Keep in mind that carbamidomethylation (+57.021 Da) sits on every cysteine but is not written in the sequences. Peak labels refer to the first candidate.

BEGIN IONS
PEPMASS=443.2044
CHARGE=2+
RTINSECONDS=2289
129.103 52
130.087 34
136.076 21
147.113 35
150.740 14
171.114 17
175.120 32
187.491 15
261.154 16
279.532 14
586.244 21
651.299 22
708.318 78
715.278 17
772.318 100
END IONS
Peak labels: y1-H2O+ at 129.103 | y1-NH3+ at 130.087 | Y immonium at 136.076 | y1+ at 147.113 | b2+ at 171.114 | y4+ at 586.244 | y5-CH4SO+ at 651.299 | y6-CH4SO+ at 708.318 | y6+ at 772.318
Likeliest peptide: IGEM[Oxidation]YEK, 98%
PTMs: oxidation on M4; Monoisotopic mass: 884.3950 Da; Matched intensity: 78%; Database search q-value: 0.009; Organism: Saccharomyces cerevisiae; Precursor neutral mass: 884.394 Da

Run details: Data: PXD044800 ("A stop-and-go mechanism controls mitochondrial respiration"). The biological material was derived from Saccharomyces cerevisiae. Mitochondria solubilised in digitonin for blue-native PAGE slices, or in Laemmli buffer for SDS-PAGE sections; in-gel tryptic digestion; nano-LC C18 reversed phase; Orbitrap Exploris 480, positive mode, data-dependent HCD MS/MS, label-free. The sample: material: mitochondria. Digestion: trypsin. Instrument used: Orbitrap Exploris 480.